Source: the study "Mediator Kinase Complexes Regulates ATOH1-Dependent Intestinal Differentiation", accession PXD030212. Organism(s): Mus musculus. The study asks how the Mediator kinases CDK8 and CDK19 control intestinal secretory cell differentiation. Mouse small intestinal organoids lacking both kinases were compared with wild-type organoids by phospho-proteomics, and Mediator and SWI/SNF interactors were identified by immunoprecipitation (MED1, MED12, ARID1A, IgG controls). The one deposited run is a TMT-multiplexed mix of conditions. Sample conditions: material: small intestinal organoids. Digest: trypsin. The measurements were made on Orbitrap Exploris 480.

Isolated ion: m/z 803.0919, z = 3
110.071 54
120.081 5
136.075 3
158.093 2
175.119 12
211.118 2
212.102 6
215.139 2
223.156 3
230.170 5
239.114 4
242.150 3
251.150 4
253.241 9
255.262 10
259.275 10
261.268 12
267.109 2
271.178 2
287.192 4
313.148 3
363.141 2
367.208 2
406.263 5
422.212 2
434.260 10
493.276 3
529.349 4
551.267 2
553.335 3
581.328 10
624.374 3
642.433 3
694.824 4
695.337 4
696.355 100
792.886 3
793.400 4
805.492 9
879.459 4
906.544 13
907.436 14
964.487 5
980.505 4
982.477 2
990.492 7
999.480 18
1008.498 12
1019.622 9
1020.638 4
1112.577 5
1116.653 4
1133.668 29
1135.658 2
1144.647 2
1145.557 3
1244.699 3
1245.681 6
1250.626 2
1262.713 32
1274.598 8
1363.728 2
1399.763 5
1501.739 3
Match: [TMT6plex]-GFFDPNTHENLTYLQLLR
Chance of being right: 99%
Other possibilities: none found
Mods: a TMT 6/10/11-plex tag on the N-terminus | Bonds covered: 13 of 17 | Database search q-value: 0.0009 | Organism: Mus musculus
What each peak is: y1 +R 175.119, y4 +QLL 529.349, y5 +L 642.433, y6 +Y 805.492, y7 +T 906.544, y8 +L 1019.622, y9 +N 1133.668, y10 +E 1262.713, y11 +H 1399.763, b1 +[TMT6plex]-G 287.192, b2 +F 434.260, b3 +F 581.328, b4 +D 696.355, b7 +PNT 1008.498, b8 +H 1145.557, b9 +E 1274.598, b10(2+) +N 694.824, b11 +L 1501.739, y1-17 158.093, y2-17 271.178, y10-18 1244.699, y10-17 1245.681, b7-18 990.492, b12-18(2+) 792.886, a2 406.263, a3 553.335, a7 980.505, TH-28 internal 211.118, PN internal 212.102, LT internal 215.139, TH internal 239.114, LQ internal 242.150, HE internal 267.109, PNT internal 313.148, immonium H 110.071, immonium F 120.081, immonium Y 136.075, whole tag 230.170